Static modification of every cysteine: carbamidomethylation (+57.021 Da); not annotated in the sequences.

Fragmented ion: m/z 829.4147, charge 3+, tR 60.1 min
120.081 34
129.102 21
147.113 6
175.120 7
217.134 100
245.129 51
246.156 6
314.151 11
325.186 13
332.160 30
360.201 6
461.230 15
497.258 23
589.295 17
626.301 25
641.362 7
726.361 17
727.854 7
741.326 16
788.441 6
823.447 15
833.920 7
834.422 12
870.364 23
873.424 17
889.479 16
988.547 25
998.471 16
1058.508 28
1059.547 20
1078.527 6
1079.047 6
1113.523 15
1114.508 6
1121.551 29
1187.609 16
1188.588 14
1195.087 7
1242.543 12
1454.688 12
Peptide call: PFSFQNVLVVLEDKEDEHNAR
Conf.: 99%
Also possible: nothing close
Precursor error: -0.6 ppm
Cleavages seen: 14 of 20
Protein match: KN motif and ankyrin repeat domain-containing protein 4 (KANK4, Q5T7N3)
Organism: Homo sapiens
Residues whose order the peaks leave open: F4-V7, L8-V9, V10-L11, E12-D13
Interpreted peaks:
120.08  Imm-F
175.12  y1
217.13  a2
245.13  b2
246.16  y2
314.15  b3-H2O
332.16  b3
360.20  y3
497.26  y4
626.30  y5
727.85  y12^2
741.33  y6
833.92  y14^2
834.42  y14^2 iso1
870.36  y7
998.47  y8
1121.55  y19^2
1195.09  y20^2
1242.54  y10
1454.69  y12

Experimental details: Origin (species): Homo sapiens. The experiment used HCD for fragmentation.